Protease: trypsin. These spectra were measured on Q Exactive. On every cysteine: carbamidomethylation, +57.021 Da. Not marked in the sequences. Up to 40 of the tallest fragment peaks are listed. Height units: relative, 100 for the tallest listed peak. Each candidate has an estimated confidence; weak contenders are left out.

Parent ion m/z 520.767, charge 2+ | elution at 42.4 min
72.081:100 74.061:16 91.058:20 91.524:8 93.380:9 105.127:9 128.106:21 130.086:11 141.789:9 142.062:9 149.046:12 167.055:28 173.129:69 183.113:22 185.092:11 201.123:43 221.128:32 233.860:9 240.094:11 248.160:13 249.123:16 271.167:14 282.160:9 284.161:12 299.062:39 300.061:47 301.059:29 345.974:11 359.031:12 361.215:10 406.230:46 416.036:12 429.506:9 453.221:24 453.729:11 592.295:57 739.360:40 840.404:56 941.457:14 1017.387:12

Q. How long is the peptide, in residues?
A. It contains 10 residues.

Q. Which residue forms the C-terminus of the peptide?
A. K, lysine.

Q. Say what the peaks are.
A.
  72.08 immonium V
  173.13 a2
  592.30 y6
  840.40 y8
  406.23 y4
  201.12 b2
  739.36 y7
  221.13 int(TF-CO)
  183.11 b2-H2O
  74.06 immonium T
  249.12 int(TF)
  941.46 y9
  248.16 y2
  284.16 b3-H2O
  130.09 y1-NH3

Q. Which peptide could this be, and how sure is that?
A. VTTFADGTTK
Certainty: firm
Lower-ranked matches: none